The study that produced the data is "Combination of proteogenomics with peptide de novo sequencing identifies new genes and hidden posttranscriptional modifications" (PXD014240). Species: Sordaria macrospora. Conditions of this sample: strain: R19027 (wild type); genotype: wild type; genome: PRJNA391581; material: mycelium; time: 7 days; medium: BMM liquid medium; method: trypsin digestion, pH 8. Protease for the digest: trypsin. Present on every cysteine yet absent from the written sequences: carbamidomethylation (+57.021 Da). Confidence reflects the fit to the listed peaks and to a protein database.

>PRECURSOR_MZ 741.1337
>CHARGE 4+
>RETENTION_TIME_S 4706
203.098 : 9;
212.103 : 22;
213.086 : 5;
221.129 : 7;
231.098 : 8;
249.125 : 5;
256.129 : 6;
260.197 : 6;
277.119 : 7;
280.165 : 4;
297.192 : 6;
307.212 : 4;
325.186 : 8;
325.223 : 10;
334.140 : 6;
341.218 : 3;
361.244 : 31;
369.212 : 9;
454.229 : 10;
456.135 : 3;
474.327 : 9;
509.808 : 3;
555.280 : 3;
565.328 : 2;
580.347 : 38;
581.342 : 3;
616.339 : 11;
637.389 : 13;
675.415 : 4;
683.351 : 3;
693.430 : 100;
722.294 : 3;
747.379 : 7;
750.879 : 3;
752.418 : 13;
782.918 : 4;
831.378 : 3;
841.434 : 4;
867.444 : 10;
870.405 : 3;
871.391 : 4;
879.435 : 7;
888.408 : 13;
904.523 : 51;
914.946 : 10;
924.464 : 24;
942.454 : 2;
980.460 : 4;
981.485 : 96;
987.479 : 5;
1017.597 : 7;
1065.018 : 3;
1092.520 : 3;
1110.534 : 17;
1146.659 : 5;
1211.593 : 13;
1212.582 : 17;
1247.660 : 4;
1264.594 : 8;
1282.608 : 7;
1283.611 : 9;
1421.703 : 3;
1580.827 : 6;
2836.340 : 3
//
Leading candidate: KPVPSAIPNIETFEGVATEGGDDYITLK (prob. 99%)
Modified residues: none
Intensity explained: 80%
Bond coverage: 18 of 27
Protein match: 26S proteasome regulatory subunit 6B homolog (SMACR_03700, A0A8S9A389)
Precursor neutral mass: 2960.506 Da
Peaks accounted for: 693.430 b7, 981.485 y9, 904.523 b9, 580.347 b6, 361.244 y3, 924.464 y8, 212.103 int. PN, 1110.534 y10, 752.418 y6, 637.389 y5, 1211.593 y11, 325.223 b3, 867.444 y7, 454.229 y8-NH3 2+, 369.212 int. PSAI, 474.327 y4, 1283.611 y12 iso1, 231.098 int. ET, 1264.594 y12-H2O, 325.186 int. IPN, 1017.597 b10, 277.119 int. FE, 1282.608 y12, 221.129 int. TF-CO, 256.129 int. PSA, 260.197 y2, 334.140 int. FEG, 1580.827 b15, 249.125 int. TF, 213.086 int. ET-H2O, 1146.659 b11, 307.212 b3-H2O, 675.415 b7-H2O, 555.280 int. PNIET, 1092.520 y10-H2O